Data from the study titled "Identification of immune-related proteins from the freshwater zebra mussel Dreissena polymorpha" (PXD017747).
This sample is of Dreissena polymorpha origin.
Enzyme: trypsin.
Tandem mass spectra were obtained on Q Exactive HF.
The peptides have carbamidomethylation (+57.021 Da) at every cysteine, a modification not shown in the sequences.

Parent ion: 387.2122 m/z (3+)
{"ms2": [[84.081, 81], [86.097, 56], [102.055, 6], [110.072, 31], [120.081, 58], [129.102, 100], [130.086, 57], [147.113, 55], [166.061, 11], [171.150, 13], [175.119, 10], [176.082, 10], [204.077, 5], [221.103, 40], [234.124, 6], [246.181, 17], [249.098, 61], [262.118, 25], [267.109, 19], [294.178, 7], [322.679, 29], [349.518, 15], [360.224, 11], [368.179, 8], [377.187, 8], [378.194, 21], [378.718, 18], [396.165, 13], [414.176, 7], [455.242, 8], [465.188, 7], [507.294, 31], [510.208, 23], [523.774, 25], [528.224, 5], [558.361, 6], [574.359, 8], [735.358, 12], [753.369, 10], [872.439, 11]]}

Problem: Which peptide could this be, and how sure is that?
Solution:
* IHRVESGSFK [0.99]

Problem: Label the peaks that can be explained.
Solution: 129.10 is y1-H2O, 84.08 is imm(K-NH3), 120.08 is imm(F), 130.09 is y1-NH3, 86.10 is imm(L/I), 147.11 is y1, 110.07 is imm(H), 523.77 is y9 2+, 349.52 is y9 3+, 735.36 is y7-H2O, 753.37 is y7, 368.18 is y7-H2O 2+, 455.24 is y8 2+, 377.19 is y7 2+, 294.18 is y2, 102.06 is imm(E)